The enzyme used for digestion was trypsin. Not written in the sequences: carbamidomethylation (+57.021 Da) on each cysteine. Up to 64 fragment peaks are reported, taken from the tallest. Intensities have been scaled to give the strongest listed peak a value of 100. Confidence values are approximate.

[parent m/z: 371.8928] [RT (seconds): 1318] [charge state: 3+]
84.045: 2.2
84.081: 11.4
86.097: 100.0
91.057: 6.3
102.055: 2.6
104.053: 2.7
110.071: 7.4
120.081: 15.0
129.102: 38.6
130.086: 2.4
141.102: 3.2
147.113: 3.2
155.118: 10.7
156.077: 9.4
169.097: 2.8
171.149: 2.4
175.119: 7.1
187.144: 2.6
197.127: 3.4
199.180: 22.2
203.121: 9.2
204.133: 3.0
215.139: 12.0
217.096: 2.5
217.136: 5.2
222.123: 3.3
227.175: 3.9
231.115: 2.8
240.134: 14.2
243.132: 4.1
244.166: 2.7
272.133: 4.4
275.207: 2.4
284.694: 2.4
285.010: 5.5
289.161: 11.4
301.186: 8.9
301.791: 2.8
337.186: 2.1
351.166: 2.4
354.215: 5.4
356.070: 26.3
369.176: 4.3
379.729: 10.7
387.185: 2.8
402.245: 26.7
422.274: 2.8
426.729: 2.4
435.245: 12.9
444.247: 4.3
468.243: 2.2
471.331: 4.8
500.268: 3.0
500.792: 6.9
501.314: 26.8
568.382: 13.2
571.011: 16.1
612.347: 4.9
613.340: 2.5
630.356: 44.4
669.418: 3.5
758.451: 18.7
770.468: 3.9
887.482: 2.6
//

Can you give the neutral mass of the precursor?
With 1.00728 as the proton mass, (m/z − 1.00728) × 3 = 1112.657 Da.

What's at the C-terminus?
Arginine, written R.

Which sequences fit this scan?
LLEKEVLNR
Certainty: near certain

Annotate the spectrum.
84.045	Imm-E-H2O
84.081	Imm-K-NH3
86.097	Imm-L/I
102.055	Imm-E
175.119	y_1
199.180	a_2
215.139	LE-CO internal
227.175	b_2
243.132	LE internal
272.133	y_2-NH3
289.161	y_2
369.176	EKE-H2O internal
379.729	y_6^2
387.185	EKE internal
402.245	y_3
435.245	y_7-H2O^2
444.247	y_7^2
500.268	LEKE internal
500.792	y_8^2
501.314	y_4
612.347	y_5-H2O
630.356	y_5
758.451	y_6

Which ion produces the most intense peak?
The signal at m/z 86.097 corresponds to Imm-L/I, namely the immonium ion of leucine or isoleucine.